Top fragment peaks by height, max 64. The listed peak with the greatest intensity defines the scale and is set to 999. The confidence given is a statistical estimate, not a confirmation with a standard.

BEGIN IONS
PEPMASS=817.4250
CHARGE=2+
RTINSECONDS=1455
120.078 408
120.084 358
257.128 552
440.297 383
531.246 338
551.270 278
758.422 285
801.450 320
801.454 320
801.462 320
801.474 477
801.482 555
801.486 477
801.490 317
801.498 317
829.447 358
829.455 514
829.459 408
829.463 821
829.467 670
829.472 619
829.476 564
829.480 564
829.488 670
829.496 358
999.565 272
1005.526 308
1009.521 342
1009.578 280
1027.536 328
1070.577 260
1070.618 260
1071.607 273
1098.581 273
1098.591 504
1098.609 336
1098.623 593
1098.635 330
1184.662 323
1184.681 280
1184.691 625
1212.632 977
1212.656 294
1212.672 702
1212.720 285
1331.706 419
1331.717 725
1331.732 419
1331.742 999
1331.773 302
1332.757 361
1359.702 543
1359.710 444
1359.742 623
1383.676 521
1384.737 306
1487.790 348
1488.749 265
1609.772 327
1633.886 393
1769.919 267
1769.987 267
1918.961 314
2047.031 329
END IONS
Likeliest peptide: AVLRFNGAPTANFQQ (prob. 90%)
Modified residues: none; Monoisotopic mass: 1632.8372 Da; Bonds covered: 7 of 14; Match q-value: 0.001; Organism: Homo sapiens; Observed mass: 1632.835 Da; Residues whose order the peaks leave open: A1-R4, F5-G7, P9-A11
Ion assignments:
440.297 b4
758.422 b7
829.467 b8
1098.609 b11
1212.656 b12
1359.710 b13
1487.790 b14
801.474 a8
1331.717 a13
120.078 imm. F

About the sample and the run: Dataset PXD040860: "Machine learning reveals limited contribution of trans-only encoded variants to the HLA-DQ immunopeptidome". The biological material was derived from Homo sapiens. The sample: run type: fraction series; strain: IHW09043; material: HLA-homozygous B lymphoblastoid cells; medium: RPMI with 15% fetal bovine serum and sodium pyruvate; extract: HLA-DQ-bound peptides (SPVL3 antibody affinity eluate); fraction: RP-HPLC fraction 21. These peptides were analyzed without prior protease digestion. Instrument = TripleTOF 5600.